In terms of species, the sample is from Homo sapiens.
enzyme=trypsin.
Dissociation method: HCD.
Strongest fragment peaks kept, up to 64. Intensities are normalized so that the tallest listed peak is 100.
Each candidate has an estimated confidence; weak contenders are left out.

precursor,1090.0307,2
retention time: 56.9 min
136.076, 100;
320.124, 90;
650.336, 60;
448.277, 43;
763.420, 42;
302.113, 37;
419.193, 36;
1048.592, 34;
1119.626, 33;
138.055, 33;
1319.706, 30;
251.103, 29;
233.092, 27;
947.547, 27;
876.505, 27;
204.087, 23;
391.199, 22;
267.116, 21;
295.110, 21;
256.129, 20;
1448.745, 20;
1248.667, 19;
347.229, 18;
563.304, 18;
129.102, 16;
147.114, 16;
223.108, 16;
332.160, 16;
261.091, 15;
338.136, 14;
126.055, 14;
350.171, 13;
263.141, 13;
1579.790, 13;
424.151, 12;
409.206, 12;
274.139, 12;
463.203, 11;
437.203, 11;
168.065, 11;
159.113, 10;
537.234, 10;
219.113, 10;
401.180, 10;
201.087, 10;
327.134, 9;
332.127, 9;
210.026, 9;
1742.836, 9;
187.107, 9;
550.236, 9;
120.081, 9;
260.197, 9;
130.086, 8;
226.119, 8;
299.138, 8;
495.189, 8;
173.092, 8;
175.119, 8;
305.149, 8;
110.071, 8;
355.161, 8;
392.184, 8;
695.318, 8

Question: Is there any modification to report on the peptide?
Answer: No, none.

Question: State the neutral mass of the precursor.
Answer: Taking the proton mass 1.00728 off the m/z and then multiplying by 2 gives 2178.047 Da.

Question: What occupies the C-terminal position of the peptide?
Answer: Lysine [K].

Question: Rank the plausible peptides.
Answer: YSSVYMEAEATALLSDTSLK (0.99)

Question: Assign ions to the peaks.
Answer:
y1-18	129.102
y1-17	130.086
immonium Y	136.076
y1	147.114
internal-SV-28	159.113
internal-AT	173.092
internal-SV	187.107
internal-EA	201.087
a2	223.108
b2-18	233.092
b2	251.103
internal-SSV-18	256.129
y2	260.197
internal-ME	261.091
internal-VY	263.141
internal-YM-28	267.116
internal-SSV	274.139
internal-YM	295.110
b3-18	320.124
internal-MEA	332.127
internal-SVY-18	332.160
b3	338.136
y3	347.229
internal-SVY	350.171
a4	409.206
b4-18	419.193
internal-YME	424.151
b4	437.203
y4	448.277
internal-YMEA	495.189
y5	563.304
y6	650.336
y7	763.420
y8	876.505
y9	947.547
y10	1048.592
y11	1119.626
y12	1248.667
y13	1319.706
y14	1448.745
y15	1579.790